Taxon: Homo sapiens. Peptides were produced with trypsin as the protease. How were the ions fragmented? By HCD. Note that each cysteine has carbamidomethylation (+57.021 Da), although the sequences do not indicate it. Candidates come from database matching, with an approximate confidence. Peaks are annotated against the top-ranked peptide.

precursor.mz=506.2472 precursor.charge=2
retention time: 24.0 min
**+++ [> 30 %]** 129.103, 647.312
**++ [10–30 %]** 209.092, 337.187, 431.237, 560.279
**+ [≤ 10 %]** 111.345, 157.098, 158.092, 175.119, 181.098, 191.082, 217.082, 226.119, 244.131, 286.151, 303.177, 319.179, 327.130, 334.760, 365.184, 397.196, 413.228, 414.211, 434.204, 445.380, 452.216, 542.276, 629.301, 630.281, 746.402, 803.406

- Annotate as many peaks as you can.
  129.103 int. GV-CO
157.098 int. GV
158.092 y1-NH3
175.119 y1
181.098 a2
191.082 b2-H2O
209.092 b2
217.082 int. SE
226.119 int. GVS-H2O
244.131 int. GVS
286.151 y2-NH3
303.177 y2
337.187 a4
365.184 b4
413.228 y3-H2O
414.211 y3-NH3
431.237 y3
434.204 b5-H2O
452.216 b5
560.279 y4
629.301 y5-H2O
630.281 y5-NH3
647.312 y5
803.406 y7

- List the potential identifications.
  [-17.0265]-QPGVSEQQR
Assignment confidence: 99%
Other candidates: none found

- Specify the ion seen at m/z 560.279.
  The peak at m/z 560.279 comes from y4, that is, the last 4 residues (EQQR), charge 1+.

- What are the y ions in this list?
  y1, y2, y3, y4, y5 and y7.

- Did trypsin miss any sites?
  Zero.

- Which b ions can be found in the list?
  b2, b4 and b5.